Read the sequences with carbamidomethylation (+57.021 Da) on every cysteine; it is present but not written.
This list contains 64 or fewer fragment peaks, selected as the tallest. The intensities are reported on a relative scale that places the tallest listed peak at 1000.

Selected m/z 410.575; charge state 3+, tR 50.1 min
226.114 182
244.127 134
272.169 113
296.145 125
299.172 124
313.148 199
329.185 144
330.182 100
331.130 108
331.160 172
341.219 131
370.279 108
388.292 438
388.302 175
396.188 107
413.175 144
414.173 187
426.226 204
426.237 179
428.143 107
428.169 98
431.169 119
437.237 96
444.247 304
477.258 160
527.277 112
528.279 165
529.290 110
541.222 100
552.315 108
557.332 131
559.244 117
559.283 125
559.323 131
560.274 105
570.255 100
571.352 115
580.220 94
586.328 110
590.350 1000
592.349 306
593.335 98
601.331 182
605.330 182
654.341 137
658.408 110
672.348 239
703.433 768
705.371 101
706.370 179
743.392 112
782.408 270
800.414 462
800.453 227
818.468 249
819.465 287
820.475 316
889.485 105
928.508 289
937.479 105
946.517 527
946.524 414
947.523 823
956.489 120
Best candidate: IGLGADLSDKIK 99%
Formula: C54H96N14O18
Explained intensity: 37%
Cleavages seen: 6 of 11
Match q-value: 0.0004
Protein match: SusC/RagA family protein (BKM63_13130, A0A1J7CP80)
Position in protein: 336-347
Taxon: Flavobacterium johnsoniae
Neutral mass: 1228.703 Da
Identified fragments: 388.292 [y3]; 590.350 [y5]; 703.433 [y6]; 818.468 [y7]; 889.485 [y8]; 946.517 [y9]; 341.219 [b4]; 527.277 [b6]; 370.279 [y3-H2O]; 800.453 [y7-H2O]; 928.508 [y9-H2O]; 477.258 [b10-NH3++]; 299.172 [int. GLGA]; 313.148 [int. SDK-H2O]; 331.160 [int. SDK]; 444.247 [int. LSDK]

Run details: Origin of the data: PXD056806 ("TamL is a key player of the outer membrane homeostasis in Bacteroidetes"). The material is from Flavobacterium johnsoniae. Sample conditions: medium: CYE medium. The protease used was trypsin. Source instrument: timsTOF Pro.